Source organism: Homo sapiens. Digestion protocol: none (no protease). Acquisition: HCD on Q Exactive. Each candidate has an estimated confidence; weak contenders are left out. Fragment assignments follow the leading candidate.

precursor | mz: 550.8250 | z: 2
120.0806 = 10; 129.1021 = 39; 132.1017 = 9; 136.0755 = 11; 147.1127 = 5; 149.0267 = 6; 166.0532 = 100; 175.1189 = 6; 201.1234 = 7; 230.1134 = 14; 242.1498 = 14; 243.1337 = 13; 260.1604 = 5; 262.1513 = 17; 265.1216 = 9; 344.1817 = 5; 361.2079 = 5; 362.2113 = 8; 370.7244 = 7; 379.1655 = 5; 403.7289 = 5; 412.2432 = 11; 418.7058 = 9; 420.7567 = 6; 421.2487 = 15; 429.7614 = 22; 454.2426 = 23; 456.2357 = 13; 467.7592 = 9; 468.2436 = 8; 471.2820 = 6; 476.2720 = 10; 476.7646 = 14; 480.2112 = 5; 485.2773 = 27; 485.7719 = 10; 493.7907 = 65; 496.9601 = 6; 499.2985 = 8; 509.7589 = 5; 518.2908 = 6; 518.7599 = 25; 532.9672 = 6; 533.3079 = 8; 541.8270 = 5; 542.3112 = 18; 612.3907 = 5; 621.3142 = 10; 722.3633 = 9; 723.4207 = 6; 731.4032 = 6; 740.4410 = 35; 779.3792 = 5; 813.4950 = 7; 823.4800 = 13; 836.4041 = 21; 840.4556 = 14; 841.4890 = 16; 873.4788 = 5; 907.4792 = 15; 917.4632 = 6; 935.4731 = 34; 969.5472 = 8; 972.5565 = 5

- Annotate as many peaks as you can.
  y1	132.1017
y2	260.1604
y3	361.2079
y7	873.4788
b4	499.2985
b6	740.4410
b6++	370.7244
b7	841.4890
b7++	421.2487
b8	969.5472
b8++	485.2773
y2-H2O	242.1498
y2-NH3	243.1337
y3-NH3	344.1817
b6-NH3	723.4207
b6-NH3++	362.2113
b7-H2O	823.4800
b7-H2O++	412.2432
b8-H2O++	476.2720
b8-NH3++	476.7646
a7	813.4950
parent-NH3++	542.3112

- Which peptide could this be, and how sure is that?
  1. KVRDLQTQL (prob. 99%)

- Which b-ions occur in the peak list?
  b4, b6, b7 and b8.